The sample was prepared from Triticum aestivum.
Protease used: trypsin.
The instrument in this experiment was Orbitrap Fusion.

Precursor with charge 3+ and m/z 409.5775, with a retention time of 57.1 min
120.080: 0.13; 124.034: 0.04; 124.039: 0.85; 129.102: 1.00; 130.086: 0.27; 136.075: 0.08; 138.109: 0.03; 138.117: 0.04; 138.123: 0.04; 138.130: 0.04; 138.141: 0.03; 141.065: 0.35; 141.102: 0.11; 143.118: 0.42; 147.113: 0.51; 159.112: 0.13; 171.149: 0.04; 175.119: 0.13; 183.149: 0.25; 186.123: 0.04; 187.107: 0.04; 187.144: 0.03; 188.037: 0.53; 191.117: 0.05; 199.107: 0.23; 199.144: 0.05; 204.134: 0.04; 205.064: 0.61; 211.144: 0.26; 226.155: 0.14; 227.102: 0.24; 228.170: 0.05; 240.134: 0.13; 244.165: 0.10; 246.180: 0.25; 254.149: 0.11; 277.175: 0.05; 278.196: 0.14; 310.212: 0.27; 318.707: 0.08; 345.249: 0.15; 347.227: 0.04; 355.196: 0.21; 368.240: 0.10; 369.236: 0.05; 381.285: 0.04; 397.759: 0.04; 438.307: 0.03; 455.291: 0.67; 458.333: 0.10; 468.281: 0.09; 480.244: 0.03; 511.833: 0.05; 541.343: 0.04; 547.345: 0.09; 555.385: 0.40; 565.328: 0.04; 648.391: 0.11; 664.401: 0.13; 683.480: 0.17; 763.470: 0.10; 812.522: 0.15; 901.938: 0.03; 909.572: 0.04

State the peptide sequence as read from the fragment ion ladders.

The precursor is at m/z 409.5775, its charge is 3+, and its neutral mass is 1225.711 Da.

Reading the y ions from the C-terminus, with water plus a proton (19.018) as the start:
y1 147.113: +128.095 = K
y2 246.180: +99.067 = V
y3 345.249: +99.069 = V
y4 458.333: +113.084 = L/I
y5 555.385: +97.052 = P
y6 683.480: +128.095 = K
y7 812.522: +129.042 = E
y8 909.572: +97.050 = P
Last y -> MH+ (whole peptide): 317.15 = an unassigned stretch

The steps fix [317.15 Da]PEKPLVVK, where a mass stands for residues that they leave open. Read L as L or I.

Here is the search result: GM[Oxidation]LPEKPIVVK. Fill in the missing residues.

- GM[Oxidation]L: calculated 317.141, observed 317.15
Its calculated mass is 1225.710 Da, and the precursor gives 1225.711.

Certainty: 0.99
Ion assignments: y1-H2O (129.102); y1-NH3 (130.086); b2-CH4SO (141.065); y1 (147.113); b2 (205.064); y2-H2O (228.170); y2 (246.180); b3-CH4SO (254.149); y5^2 (278.196); int. PIV (310.212); y3 (345.249); int. PEK (355.196); y7-H2O^2 (397.759); int. KPIV (438.307); y8^2 (455.291); y4 (458.333); int. LPEK (468.281); b5-CH4SO (480.244); y9^2 (511.833); y5 (555.385); int. PEKPIV (664.401); y6 (683.480); y7 (812.522); y8 (909.572)